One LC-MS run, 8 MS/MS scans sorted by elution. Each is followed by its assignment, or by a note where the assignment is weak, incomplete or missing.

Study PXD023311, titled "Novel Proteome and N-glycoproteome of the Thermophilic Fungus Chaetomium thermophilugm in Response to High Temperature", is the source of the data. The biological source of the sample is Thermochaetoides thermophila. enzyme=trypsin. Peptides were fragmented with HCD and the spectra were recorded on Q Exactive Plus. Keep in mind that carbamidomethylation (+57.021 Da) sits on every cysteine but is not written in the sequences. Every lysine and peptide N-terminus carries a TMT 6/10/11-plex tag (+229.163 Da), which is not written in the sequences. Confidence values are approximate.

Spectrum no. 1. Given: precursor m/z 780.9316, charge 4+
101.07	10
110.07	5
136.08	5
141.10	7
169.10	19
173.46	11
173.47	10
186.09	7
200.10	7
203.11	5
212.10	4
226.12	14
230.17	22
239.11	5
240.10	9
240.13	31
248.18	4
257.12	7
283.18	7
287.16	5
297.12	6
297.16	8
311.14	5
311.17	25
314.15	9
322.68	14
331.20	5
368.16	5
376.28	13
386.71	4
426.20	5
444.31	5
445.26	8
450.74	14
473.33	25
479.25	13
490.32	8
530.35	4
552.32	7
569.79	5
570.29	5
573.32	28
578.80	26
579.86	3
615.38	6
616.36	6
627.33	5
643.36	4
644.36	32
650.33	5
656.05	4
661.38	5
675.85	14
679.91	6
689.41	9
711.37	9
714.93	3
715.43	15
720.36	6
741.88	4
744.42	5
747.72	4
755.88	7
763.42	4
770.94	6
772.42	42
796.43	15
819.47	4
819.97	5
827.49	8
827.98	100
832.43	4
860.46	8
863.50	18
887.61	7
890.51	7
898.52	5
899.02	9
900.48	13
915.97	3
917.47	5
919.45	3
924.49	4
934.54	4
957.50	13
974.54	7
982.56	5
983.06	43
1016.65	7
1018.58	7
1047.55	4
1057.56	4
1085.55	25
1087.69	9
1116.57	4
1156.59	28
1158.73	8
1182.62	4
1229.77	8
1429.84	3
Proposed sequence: no confident match

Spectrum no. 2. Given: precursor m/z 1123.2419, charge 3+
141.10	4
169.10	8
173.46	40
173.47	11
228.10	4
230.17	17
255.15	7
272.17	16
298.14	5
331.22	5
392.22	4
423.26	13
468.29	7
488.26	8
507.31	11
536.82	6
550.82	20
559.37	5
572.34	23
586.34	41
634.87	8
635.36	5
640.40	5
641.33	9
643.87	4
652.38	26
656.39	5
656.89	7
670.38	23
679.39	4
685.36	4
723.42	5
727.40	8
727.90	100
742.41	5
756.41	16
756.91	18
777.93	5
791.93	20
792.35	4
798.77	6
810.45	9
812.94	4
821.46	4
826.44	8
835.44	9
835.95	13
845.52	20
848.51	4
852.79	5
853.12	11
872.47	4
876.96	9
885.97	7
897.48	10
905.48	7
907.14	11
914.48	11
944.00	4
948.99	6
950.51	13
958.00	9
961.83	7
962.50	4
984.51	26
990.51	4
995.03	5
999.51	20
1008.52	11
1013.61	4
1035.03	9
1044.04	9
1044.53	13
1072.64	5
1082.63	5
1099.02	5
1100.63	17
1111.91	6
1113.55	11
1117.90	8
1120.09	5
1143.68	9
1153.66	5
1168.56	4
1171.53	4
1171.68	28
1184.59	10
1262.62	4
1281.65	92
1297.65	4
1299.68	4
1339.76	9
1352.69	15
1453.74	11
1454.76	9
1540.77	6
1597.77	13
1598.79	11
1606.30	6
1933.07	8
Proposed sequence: EEKPASAPAN(deam)GASTGSTAPAESSSAPSPVPR [confident, 98%]
Interpreted peaks:
| m/z | ion |
|---|---|
| 141.10 | int. PA-CO |
| 169.10 | int. PA |
| 230.17 | intact tag |
| 255.15 | y(2)-NH3 |
| 272.17 | y(2) |
| 298.14 | int. PAE |
| 331.22 | a(1) |
| 423.26 | b(3)++ |
| 468.29 | y(4) |
| 488.26 | b(2) |
| 507.31 | b(5)++ |
| 550.82 | b(6)++ |
| 586.34 | b(7)++ |
| 634.87 | b(8)++ |
| 635.36 | y(6)-NH3 |
| 641.33 | y(13)++ |
| 652.38 | y(6) |
| 670.38 | b(9)++ |
| 723.42 | y(7) |
| 727.90 | b(10)++ |
| 756.41 | b(11)++ |
| 756.91 | b(11)++ isotope |
| 791.93 | b(12)++ |
| 810.45 | y(8) |
| 826.44 | b(13)-H2O++ |
| 835.44 | b(13)++ |
| 835.95 | b(13)++ isotope |
| 845.52 | b(3) |
| 876.96 | b(14)-H2O++ |
| 885.97 | b(14)++ |
| 897.48 | y(9) |
| 905.48 | b(15)-H2O++ |
| 914.48 | b(15)++ |
| 948.99 | b(16)-H2O++ |
| 958.00 | b(16)++ |
| 984.51 | y(10) |
| 999.51 | b(17)-H2O++ |
| 1008.52 | b(17)++ |
| 1013.61 | b(5) |
| 1035.03 | b(18)-H2O++ |
| 1044.04 | b(18)++ |
| 1044.53 | b(18)++ isotope |
| 1072.64 | a(6) |
| 1082.63 | b(6)-H2O |
| 1099.02 | y(24)++ |
| 1100.63 | b(6) |
| 1113.55 | y(11) |
| 1143.68 | a(7) |
| 1153.66 | b(7)-H2O |
| 1171.68 | b(7) |
| 1184.59 | y(12) |
| 1281.65 | y(13) |
| 1339.76 | b(9) |
| 1352.69 | y(14) |
| 1453.74 | y(15) |
| 1540.77 | y(16) |

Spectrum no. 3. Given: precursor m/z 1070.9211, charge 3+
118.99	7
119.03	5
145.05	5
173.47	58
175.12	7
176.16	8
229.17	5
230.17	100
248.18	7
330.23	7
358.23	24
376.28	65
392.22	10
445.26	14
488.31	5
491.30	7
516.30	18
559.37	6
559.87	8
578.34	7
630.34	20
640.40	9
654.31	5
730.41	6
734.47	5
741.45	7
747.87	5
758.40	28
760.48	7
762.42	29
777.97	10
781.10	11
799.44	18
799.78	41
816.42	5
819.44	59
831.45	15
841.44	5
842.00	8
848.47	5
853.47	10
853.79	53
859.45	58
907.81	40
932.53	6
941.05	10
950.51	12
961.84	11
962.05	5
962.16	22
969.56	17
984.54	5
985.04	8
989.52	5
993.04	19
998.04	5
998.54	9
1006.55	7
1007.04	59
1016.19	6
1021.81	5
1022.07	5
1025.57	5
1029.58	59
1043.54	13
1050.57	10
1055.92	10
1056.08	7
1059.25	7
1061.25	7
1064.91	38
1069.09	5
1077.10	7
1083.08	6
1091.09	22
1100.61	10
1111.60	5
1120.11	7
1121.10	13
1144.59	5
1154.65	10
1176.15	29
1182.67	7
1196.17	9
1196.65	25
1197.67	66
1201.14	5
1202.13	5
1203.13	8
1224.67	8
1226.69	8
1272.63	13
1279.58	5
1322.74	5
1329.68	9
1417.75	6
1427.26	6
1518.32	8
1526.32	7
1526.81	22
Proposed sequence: QSANQTPSTQGPTQKPAPIGPSSDK as its M+1 isotope [confident, 99%]
Interpreted peaks:
| m/z | ion |
|---|---|
| 230.17 | intact tag |
| 330.23 | a(1) |
| 358.23 | b(1) |
| 376.28 | y(1) |
| 445.26 | b(2) |
| 488.31 | a(3) |
| 491.30 | y(2) |
| 516.30 | b(3) |
| 578.34 | y(3) |
| 630.34 | b(4) |
| 730.41 | a(5) |
| 758.40 | b(5) |
| 762.42 | y(5) |
| 777.97 | y(11)++ |
| 819.44 | y(6) |
| 831.45 | a(6) |
| 841.44 | b(6)-H2O |
| 842.00 | y(12)++ |
| 859.45 | b(6) |
| 932.53 | y(7) |
| 941.05 | y(14)++ |
| 969.56 | y(15)++ |
| 998.04 | b(15)-H2O++ |
| 998.54 | b(15)-NH3++ |
| 1007.04 | b(15)++ |
| 1029.58 | y(8) |
| 1043.54 | b(8) |
| 1064.91 | precursor-NH3+++ |
| 1091.09 | b(17)++ |
| 1100.61 | y(9) |
| 1144.59 | b(9) |
| 1176.15 | y(19)++ |
| 1196.17 | b(19)++ |
| 1197.67 | y(10) |
| 1224.67 | b(20)++ |
| 1226.69 | y(20)++ |
| 1272.63 | b(10) |
| 1329.68 | b(11) |
| 1417.75 | b(24)++ |

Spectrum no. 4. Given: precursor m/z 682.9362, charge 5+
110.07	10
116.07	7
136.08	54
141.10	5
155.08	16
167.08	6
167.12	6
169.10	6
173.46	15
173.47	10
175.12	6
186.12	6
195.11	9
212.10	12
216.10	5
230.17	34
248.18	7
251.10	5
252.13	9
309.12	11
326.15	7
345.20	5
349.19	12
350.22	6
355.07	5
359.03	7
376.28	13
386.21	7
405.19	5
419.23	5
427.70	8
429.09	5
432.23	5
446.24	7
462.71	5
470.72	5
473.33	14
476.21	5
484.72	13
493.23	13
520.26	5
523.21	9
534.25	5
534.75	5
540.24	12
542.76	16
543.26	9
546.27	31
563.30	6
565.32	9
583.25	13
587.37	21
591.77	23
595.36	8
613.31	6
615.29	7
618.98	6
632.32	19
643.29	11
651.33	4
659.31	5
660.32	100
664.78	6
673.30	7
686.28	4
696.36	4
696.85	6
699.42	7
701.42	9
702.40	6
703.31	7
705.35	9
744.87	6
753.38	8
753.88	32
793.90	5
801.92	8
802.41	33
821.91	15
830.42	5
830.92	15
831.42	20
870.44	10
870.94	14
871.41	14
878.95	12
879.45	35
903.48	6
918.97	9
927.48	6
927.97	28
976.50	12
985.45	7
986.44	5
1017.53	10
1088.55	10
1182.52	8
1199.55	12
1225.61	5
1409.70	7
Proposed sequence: DSNNPNNVDYPPPPGPPPSHANSN(deam)NNKP [tentative, 45%]; or DSNNPNNVDYPPPPGPPPSHANSNN(deam)NKP [tentative, 40%]
Interpreted peaks (top candidate):
| m/z | ion |
|---|---|
| 110.07 | imm(H) |
| 116.07 | y(1) |
| 136.08 | imm(Y) |
| 155.08 | int. PG |
| 167.12 | int. PP-CO |
| 195.11 | int. PP |
| 212.10 | int. NP |
| 230.17 | intact tag |
| 252.13 | int. PPG |
| 326.15 | int. NNP |
| 345.20 | b(1) |
| 349.19 | int. PPPG |
| 432.23 | b(2) |
| 446.24 | int. PPPPG |
| 473.33 | y(2) |
| 540.24 | int. PNNVD |
| 546.27 | b(3) |
| 587.37 | y(3) |
| 613.31 | y(9)++ |
| 618.98 | y(16)+++ |
| 632.32 | a(4) |
| 643.29 | b(4)-NH3 |
| 651.33 | y(17)+++ |
| 660.32 | b(4) |
| 696.36 | y(11)-H2O++ |
| 696.85 | y(11)-NH3++ |
| 701.42 | y(4) |
| 703.31 | int. PNNVDY |
| 705.35 | y(11)++ |
| 744.87 | y(12)-H2O++ |
| 753.88 | y(12)++ |
| 793.90 | y(13)-NH3++ |
| 802.41 | y(13)++ |
| 821.91 | y(14)-H2O++ |
| 830.92 | y(14)++ |
| 831.42 | y(14)++ isotope |
| 870.44 | y(15)-H2O++ |
| 870.94 | y(15)-NH3++ |
| 871.41 | b(6) |
| 879.45 | y(15)++ |
| 903.48 | y(6) |
| 918.97 | y(16)-H2O++ |
| 927.97 | y(16)++ |
| 976.50 | y(17)++ |
| 985.45 | b(7) |
| 1017.53 | y(7) |
| 1088.55 | y(8) |
| 1182.52 | b(9)-NH3 |
| 1199.55 | b(9) |
| 1225.61 | y(9) |
| 1409.70 | y(11) |

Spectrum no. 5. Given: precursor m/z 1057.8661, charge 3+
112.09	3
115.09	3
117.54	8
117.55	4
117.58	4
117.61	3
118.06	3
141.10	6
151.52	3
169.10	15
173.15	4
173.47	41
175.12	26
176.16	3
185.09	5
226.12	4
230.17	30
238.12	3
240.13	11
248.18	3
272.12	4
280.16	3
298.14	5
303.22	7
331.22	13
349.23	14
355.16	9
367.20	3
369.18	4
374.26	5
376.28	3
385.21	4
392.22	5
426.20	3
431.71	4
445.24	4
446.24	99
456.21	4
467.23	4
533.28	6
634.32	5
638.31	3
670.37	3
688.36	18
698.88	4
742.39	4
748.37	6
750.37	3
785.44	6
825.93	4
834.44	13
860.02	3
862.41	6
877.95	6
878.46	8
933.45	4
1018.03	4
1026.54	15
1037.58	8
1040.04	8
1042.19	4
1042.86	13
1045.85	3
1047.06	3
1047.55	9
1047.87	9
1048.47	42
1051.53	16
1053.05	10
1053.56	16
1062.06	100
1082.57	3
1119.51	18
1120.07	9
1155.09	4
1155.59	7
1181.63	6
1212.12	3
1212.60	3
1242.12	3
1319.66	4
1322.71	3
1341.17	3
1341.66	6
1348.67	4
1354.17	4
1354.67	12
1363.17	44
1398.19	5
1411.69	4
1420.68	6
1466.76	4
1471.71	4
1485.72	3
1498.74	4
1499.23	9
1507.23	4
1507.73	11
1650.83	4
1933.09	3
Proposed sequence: TN(deam)STNNADAPSLSPSSGPSTPLRPSSIER as its M+1 isotope [fairly confident, 90%]
Interpreted peaks:
| m/z | ion |
|---|---|
| 112.09 | imm(R-NH3) |
| 141.10 | int. AP-CO |
| 169.10 | int. AP |
| 175.12 | y(1) |
| 185.09 | int. PS |
| 230.17 | intact tag |
| 272.12 | int. SPS |
| 303.22 | a(1) |
| 331.22 | b(1) |
| 355.16 | int. ADAP |
| 385.21 | int. PSLS |
| 426.20 | int. PSSGP |
| 446.24 | b(2) |
| 533.28 | b(3) |
| 634.32 | b(4) |
| 670.37 | y(12)++ |
| 688.36 | y(6) |
| 698.88 | y(13)++ |
| 742.39 | y(14)++ |
| 748.37 | b(5) |
| 825.93 | y(16)-NH3++ |
| 834.44 | y(16)++ |
| 862.41 | b(6) |
| 877.95 | y(17)++ |
| 878.46 | y(17)++ isotope |
| 933.45 | b(7) |
| 1018.03 | y(20)-NH3++ |
| 1026.54 | y(20)++ |
| 1037.58 | y(9)-NH3 |
| 1048.47 | b(8) |
| 1051.53 | precursor-H2O+++ |
| 1053.05 | y(21)-H2O++ |
| 1053.56 | y(21)-H2O++ isotope |
| 1062.06 | y(21)++ |
| 1119.51 | b(9) |
| 1155.09 | y(23)++ |
| 1155.59 | y(23)++ isotope |
| 1212.12 | y(24)++ |
| 1242.12 | b(23)++ |
| 1319.66 | y(26)++ |
| 1322.71 | y(12)-NH3 |
| 1354.17 | y(27)-H2O++ |
| 1354.67 | y(27)-H2O++ isotope |
| 1363.17 | y(27)++ |
| 1411.69 | y(28)-H2O++ |
| 1420.68 | y(28)++ |
| 1466.76 | y(14)-NH3 |
| 1498.74 | b(28)++ |
| 1499.23 | b(28)++ isotope |
| 1650.83 | y(16)-NH3 |

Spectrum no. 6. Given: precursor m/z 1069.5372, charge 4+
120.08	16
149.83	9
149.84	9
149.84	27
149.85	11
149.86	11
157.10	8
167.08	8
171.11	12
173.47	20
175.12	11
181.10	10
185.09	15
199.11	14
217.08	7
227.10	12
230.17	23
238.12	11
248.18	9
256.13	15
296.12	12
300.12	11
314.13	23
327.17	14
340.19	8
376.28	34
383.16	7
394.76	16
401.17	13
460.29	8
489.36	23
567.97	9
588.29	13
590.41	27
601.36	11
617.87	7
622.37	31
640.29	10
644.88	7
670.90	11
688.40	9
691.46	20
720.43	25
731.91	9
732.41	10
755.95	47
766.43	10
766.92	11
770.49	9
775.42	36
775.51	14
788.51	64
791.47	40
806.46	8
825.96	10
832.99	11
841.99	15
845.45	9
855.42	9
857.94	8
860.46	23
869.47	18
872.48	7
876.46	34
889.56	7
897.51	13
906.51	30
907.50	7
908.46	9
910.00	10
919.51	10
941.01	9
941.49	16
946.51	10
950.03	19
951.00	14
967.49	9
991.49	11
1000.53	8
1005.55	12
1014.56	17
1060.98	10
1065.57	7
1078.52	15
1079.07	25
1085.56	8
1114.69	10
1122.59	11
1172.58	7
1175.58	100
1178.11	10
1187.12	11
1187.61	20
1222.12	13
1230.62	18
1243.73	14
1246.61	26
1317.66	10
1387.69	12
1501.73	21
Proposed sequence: STKPIEEPVAATESEESESPTDPSAAPSDTPSMALTR as its M+1 isotope [confident, 99%]
Interpreted peaks:
| m/z | ion |
|---|---|
| 157.10 | int. SP-CO |
| 167.08 | int. SP-H2O |
| 171.11 | int. VA |
| 175.12 | y(1) |
| 181.10 | int. PT-H2O |
| 185.09 | int. SP |
| 199.11 | int. PT |
| 217.08 | int. ES |
| 227.10 | int. EP |
| 230.17 | intact tag |
| 238.12 | int. PSA-H2O |
| 256.13 | int. PSA |
| 296.12 | int. ESP-H2O |
| 300.12 | int. DPS |
| 314.13 | int. ESP |
| 327.17 | int. PSAA |
| 340.19 | int. PIE |
| 401.17 | int. SESP |
| 460.29 | y(4) |
| 588.29 | y(11)++ |
| 622.37 | b(7)++ |
| 670.90 | b(8)++ |
| 720.43 | b(9)++ |
| 755.95 | b(10)++ |
| 775.42 | y(7) |
| 775.51 | b(3) |
| 791.47 | b(11)++ |
| 832.99 | b(12)-H2O++ |
| 841.99 | b(12)++ |
| 876.46 | y(8) |
| 897.51 | b(13)-H2O++ |
| 906.51 | b(13)++ |
| 950.03 | b(14)++ |
| 991.49 | y(9) |
| 1005.55 | b(15)-H2O++ |
| 1014.56 | b(15)++ |
| 1078.52 | y(10) |
| 1079.07 | b(16)++ |
| 1114.69 | b(6) |
| 1122.59 | b(17)++ |
| 1175.58 | y(11) |
| 1178.11 | b(18)-H2O++ |
| 1187.12 | b(18)++ |
| 1187.61 | b(18)++ isotope |
| 1222.12 | b(19)-NH3++ |
| 1230.62 | b(19)++ |
| 1243.73 | b(7) |
| 1246.61 | y(12) |
| 1317.66 | y(13) |
| 1501.73 | y(15) |

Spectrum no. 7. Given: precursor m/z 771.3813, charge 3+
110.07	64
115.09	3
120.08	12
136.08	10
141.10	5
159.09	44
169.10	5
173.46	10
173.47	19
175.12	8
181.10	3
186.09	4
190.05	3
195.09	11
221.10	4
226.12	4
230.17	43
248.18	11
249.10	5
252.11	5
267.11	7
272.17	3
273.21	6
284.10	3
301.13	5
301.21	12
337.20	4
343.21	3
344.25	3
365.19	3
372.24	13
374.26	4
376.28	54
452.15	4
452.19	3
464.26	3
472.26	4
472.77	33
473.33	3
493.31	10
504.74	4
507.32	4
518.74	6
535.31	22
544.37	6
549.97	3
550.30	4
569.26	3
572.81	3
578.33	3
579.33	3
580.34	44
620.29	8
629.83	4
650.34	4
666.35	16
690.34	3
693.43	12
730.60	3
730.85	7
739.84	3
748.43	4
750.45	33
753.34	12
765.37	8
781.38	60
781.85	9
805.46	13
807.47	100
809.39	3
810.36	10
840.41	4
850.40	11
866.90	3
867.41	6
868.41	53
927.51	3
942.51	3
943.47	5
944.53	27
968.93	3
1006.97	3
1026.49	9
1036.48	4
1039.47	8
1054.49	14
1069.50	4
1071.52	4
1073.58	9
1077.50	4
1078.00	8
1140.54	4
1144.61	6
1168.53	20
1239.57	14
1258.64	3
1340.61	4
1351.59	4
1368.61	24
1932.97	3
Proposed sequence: AAYMDSWNAEHGGISN(deam)K as its M+2 isotope [fairly confident, 90%]
Interpreted peaks:
| m/z | ion |
|---|---|
| 110.07 | imm(H) |
| 136.08 | imm(Y) |
| 159.09 | imm(W) |
| 186.09 | int. NA |
| 195.09 | int. HG |
| 230.17 | intact tag |
| 249.10 | int. EH-H2O |
| 252.11 | int. HGG |
| 267.11 | int. EH |
| 273.21 | a(1) |
| 301.13 | int. WN |
| 301.21 | b(1) |
| 344.25 | a(2) |
| 365.19 | int. HGGI |
| 372.24 | b(2) |
| 376.28 | y(1) |
| 452.19 | int. NAEH |
| 507.32 | a(3) |
| 535.31 | b(3) |
| 578.33 | y(3) |
| 579.33 | y(3) isotope |
| 580.34 | y(3) 2nd isotope |
| 666.35 | b(4) |
| 748.43 | y(5) |
| 753.34 | b(11)++ |
| 765.37 | y(12)++ |
| 781.38 | b(5) |
| 781.85 | b(12)++ |
| 805.46 | y(6) |
| 810.36 | b(13)++ |
| 840.41 | a(6) |
| 850.40 | b(6)-H2O |
| 866.90 | b(14)++ |
| 867.41 | b(14)++ isotope |
| 868.41 | b(6) |
| 1026.49 | a(7) |
| 1036.48 | b(7)-H2O |
| 1054.49 | b(7) |
| 1140.54 | a(8) |
| 1168.53 | b(8) |
| 1239.57 | b(9) |
| 1340.61 | a(10) |
| 1351.59 | b(10)-NH3 |
| 1368.61 | b(10) |

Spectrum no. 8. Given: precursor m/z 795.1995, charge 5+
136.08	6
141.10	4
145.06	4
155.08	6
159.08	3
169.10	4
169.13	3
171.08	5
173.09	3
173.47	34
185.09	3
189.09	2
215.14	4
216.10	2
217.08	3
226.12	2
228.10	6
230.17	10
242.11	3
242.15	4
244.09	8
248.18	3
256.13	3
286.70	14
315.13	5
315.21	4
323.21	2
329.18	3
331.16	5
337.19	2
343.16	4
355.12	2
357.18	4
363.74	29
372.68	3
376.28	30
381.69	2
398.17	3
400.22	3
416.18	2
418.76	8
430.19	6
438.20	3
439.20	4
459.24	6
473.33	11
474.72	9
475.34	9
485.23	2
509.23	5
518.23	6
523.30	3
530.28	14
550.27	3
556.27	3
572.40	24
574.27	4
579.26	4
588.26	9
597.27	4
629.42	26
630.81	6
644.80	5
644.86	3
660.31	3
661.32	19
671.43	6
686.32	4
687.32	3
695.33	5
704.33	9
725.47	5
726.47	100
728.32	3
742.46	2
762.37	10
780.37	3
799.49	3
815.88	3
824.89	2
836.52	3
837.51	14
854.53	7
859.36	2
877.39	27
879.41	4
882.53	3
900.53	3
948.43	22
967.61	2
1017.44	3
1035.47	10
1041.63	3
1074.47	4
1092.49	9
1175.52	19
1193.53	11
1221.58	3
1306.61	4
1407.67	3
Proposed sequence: NDAMTDASGTLTSTATTGTSSSASGSTANGAIQPGPVK as its M+1 isotope [leaning, 65%]; or NDAMTDASGTLTSTATTGTSSSASGSTAN(deam)GAIQPGPVK [doubtful, 25%]
Interpreted peaks (top candidate):
| m/z | ion |
|---|---|
| 145.06 | int. SG |
| 155.08 | int. PG |
| 159.08 | int. AS |
| 171.08 | int. TS-H2O |
| 173.09 | int. TA |
| 189.09 | int. TS |
| 215.14 | int. TL |
| 216.10 | int. ASG |
| 217.08 | int. TD |
| 226.12 | int. QP |
| 230.17 | intact tag |
| 242.15 | int. IQ |
| 286.70 | y(3)++ |
| 315.21 | y(4)++ |
| 331.16 | int. ATTG |
| 363.74 | y(5)++ |
| 376.28 | y(1) |
| 459.24 | b(2) |
| 475.34 | y(2) |
| 530.28 | b(3) |
| 572.40 | y(3) |
| 629.42 | y(4) |
| 661.32 | b(4) |
| 726.47 | y(5) |
| 762.37 | b(5) |
| 837.51 | y(6)-NH3 |
| 854.53 | y(6) |
| 877.39 | b(6) |
| 948.43 | b(7) |
| 967.61 | y(7) |
| 1017.44 | b(8)-H2O |
| 1035.47 | b(8) |
| 1074.47 | b(9)-H2O |
| 1092.49 | b(9) |
| 1175.52 | b(10)-H2O |
| 1193.53 | b(10) |
| 1306.61 | b(11) |
| 1407.67 | b(12) |